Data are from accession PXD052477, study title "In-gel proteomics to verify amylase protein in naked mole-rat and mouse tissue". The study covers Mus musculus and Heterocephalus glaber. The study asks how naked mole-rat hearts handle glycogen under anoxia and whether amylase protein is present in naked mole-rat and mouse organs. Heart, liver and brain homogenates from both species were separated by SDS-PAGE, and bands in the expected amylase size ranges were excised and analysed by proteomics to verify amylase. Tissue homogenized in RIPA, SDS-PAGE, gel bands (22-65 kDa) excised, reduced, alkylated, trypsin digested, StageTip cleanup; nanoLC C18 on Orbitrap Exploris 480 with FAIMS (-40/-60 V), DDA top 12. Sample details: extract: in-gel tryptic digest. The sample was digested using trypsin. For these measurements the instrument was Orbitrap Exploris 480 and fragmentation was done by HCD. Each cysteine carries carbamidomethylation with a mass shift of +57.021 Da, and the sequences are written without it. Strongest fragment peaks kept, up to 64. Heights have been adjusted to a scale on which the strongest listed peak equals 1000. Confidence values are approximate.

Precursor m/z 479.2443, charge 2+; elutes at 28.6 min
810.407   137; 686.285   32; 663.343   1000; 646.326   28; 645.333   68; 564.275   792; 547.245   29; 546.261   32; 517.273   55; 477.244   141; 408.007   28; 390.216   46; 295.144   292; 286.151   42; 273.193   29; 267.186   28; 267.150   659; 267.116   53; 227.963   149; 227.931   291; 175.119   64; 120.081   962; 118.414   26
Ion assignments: 175.119 = y1, 477.244 = y5, 564.275 = y6, 663.343 = y7, 810.407 = y8, 295.144 = b2, 286.151 = y3-NH3, 546.261 = y6-H2O, 547.245 = y6-NH3, 645.333 = y7-H2O, 267.150 = a2, 120.081 = Imm-F
Best hit: FFVSSSGAR - high
Modified residues: none
Elemental formula: C43H64N12O13
Calculated monoisotopic mass: 956.4716 Da
Mass error: +2.6 ppm
Explained intensity: 85%
Bonds covered: 5 of 8
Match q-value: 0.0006
Precursor neutral mass: 956.474 Da